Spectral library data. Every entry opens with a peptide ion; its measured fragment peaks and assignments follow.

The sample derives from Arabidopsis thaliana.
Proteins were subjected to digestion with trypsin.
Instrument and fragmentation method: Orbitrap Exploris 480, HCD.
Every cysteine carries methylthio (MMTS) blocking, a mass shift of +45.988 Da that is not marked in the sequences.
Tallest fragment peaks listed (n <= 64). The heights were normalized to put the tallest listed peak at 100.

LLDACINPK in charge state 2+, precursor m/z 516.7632
{120.081, 21}; {129.103, 51} = y1-H2O; {130.087, 28} = y1-NH3; {136.076, 31}; {143.118, 9}
{147.113, 61} = y1; {159.092, 13}; {171.113, 8}; {175.120, 17}; {183.150, 30}
{185.056, 18}; {185.165, 22}; {187.072, 10}; {199.181, 94} = a2; {201.124, 9}
{203.067, 14}; {211.145, 20}; {213.161, 8}; {227.176, 17} = b2; {227.296, 23}
{229.119, 13}; {231.062, 20}; {233.129, 41}; {244.166, 37} = y2; {246.182, 18}
{249.161, 8}; {261.124, 26}; {286.141, 12}; {313.188, 8}; {321.125, 9}
{333.193, 21}; {336.069, 15} = internal DAC; {341.183, 10} = y3-NH3; {349.212, 10}; {354.182, 14}
{357.178, 13}; {358.209, 17} = y3; {374.210, 10}; {404.229, 20}; {411.149, 9}
{449.155, 11} = internal LDAC; {459.277, 12}; {459.779, 100}; {540.193, 18}; {544.347, 13}
{573.305, 11}; {575.321, 8}; {620.291, 9} = y5; {639.260, 18}; {657.430, 30}
{658.433, 52}; {673.377, 16}; {689.363, 41}; {691.330, 18} = y6; {697.416, 12}
{710.298, 21}; {725.412, 23}; {802.448, 9}; {806.355, 63} = y7; {819.449, 19}
{820.487, 11}; {821.499, 63}; {918.550, 31}; {919.442, 15} = y8
Confidence: firm

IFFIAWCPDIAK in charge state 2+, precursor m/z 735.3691
{120.081, 76} = Imm-F; {129.103, 20} = y1-H2O; {130.086, 9} = y1-NH3; {136.076, 34}; {143.119, 11}
{147.113, 24} = y1; {159.092, 14} = Imm-W; {169.134, 27}; {171.114, 10}; {173.093, 14}
{183.150, 9}; {197.129, 24}; {201.124, 18} = y2-NH3; {213.088, 20} = internal PD; {218.151, 13} = y2
{227.296, 68}; {231.099, 20}; {233.165, 100} = a2; {240.099, 12}; {242.150, 24}
{244.094, 20}; {260.198, 17}; {261.161, 86} = b2; {274.104, 9}; {295.145, 12} = internal FF
{297.120, 14}; {300.156, 11} = internal DIA; {315.130, 10}; {326.172, 26} = internal PDI; {331.236, 11} = y3
{332.198, 13} = internal FIA; {341.220, 11}; {362.084, 13} = internal CPD; {388.257, 9}; {396.188, 9}
{408.230, 29} = b3; {479.267, 12} = internal FFIA; {501.339, 26}; {528.231, 9}; {543.315, 55} = y5
{545.331, 10}; {600.410, 25}; {632.363, 16}; {661.333, 11}; {662.174, 9}
{671.448, 52}; {679.341, 9}; {692.311, 34} = y6; {693.324, 9}; {737.471, 30}
{770.516, 29}; {792.369, 12}; {866.513, 9}; {878.394, 38} = y7; {899.563, 12}
{933.486, 12}; {949.431, 66} = y8; {1056.404, 15}; {1062.515, 37} = y9; {1074.410, 9}
{1075.410, 11}; {1203.454, 15}; {1209.579, 20} = y10; {1258.660, 14}
Confidence: firm

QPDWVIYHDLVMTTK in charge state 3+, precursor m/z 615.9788
{120.081, 15}; {124.614, 9}; {129.103, 17} = y1-H2O; {130.086, 15} = y1-NH3; {136.076, 22} = Imm-Y
{142.876, 11}; {147.113, 19} = y1; {159.092, 31} = Imm-W; {175.120, 12}; {181.098, 12}
{185.166, 14}; {187.089, 11}; {196.435, 10}; {209.093, 20} = b2-NH3; {220.820, 10}
{227.292, 100}; {227.308, 18}; {248.161, 19} = y2; {274.120, 14}; {301.131, 13} = internal YH
{349.210, 15} = y3; {450.988, 11}; {472.747, 45} = y8^2+; {475.332, 10}; {482.205, 40}
{510.201, 11} = b4-NH3; {529.242, 11} = internal IYHD; {554.281, 28} = y9^2+; {568.764, 17} = b9-H2O^2+; {608.285, 12} = b5-H2O
{609.976, 26} = prec-H2O^3+; {610.823, 13} = y10^2+; {625.808, 26}; {660.856, 12}; {682.435, 11}
{692.401, 15} = y6; {758.251, 11}; {787.099, 12}; {807.431, 48} = y7; {884.431, 24} = b7-H2O
{944.494, 20} = y8; {1068.121, 11}; {1107.564, 21} = y9; {1220.636, 15} = y10; {1341.100, 11}
Confidence: firm